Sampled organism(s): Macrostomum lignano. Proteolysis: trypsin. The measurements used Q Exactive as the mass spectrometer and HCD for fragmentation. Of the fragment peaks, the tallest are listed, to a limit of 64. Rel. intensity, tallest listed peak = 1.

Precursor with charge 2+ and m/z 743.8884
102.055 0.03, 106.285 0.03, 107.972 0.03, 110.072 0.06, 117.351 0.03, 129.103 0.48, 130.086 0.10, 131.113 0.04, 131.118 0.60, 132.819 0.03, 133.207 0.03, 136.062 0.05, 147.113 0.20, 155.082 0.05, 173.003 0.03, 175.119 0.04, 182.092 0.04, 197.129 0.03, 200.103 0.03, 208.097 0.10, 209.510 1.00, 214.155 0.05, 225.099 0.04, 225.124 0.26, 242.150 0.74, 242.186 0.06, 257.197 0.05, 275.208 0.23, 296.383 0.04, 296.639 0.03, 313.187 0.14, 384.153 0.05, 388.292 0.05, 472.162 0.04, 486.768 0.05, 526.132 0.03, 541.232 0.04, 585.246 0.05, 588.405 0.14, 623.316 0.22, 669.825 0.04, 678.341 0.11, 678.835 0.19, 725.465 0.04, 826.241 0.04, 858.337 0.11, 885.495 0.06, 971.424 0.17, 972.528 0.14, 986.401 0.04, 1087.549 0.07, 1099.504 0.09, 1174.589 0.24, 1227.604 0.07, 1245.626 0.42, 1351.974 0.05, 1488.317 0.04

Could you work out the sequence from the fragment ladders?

The neutral mass calculated from the precursor m/z 743.8884 and charge 2+ is 1485.762 Da.

y series | from C-terminus | start H2O + H+ (19.018):
y1 147.113: +128.095 = K
y2 275.208: +128.095 = K
y3 388.292: +113.084 = L/I
y5 588.405: +200.113 = tentatively L/I + S, or T + V, order unknown
y6 725.465: +137.060 = H
y7 885.495: +160.030 = C(+57.02)
y8 972.528: +87.033 = S
y9 1087.549: +115.021 = D
y10 1174.589: +87.040 = S
y11 1245.626: +71.037 = A
Last y ion to MH+: 241.14 = tentatively L/I + Q, order unknown

In the b series, reading runs from the N-terminus and begins at a proton (1.007):
b2 242.150: +241.143 = tentatively L/I + Q, order unknown
b3 313.187: +71.037 = A
b ion 986.401: +673.214 = an unresolved gap

b 986.401 plus y 588.405 differs from the neutral mass plus two protons by 87.03 = S
b 986.401 plus y 388.292 differs from the neutral mass plus two protons by 113.08 = L/I

Together the steps give (241.143 Da)ASDSC(+57.02)HSLLKK, with each open stretch written as its mass. Each L may be isoleucine.

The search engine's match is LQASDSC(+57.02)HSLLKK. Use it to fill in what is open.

241.143 Da is LQ, whose residues add up to 241.143.
The whole peptide comes to 1485.761 Da, against 1485.762 measured.

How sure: 99%
Peak assignments:
m/z 110.072: imm H
m/z 129.103: y1-H2O
m/z 130.086: y1-NH3
m/z 147.113: y1
m/z 200.103: internal QA
m/z 214.155: a2
m/z 225.099: internal HS
m/z 225.124: b2-NH3
m/z 242.150: b2
m/z 242.186: internal LK
m/z 257.197: y2-H2O
m/z 275.208: y2
m/z 313.187: b3
m/z 388.292: y3
m/z 472.162: internal SC(+57.02)HS
m/z 486.768: y8++
m/z 585.246: b6-NH3
m/z 588.405: y5
m/z 623.316: y11++
m/z 678.341: y12-H2O++
m/z 678.835: y12-NH3++
m/z 725.465: y6
m/z 885.495: y7
m/z 972.528: y8
m/z 986.401: b9
m/z 1087.549: y9
m/z 1174.589: y10
m/z 1245.626: y11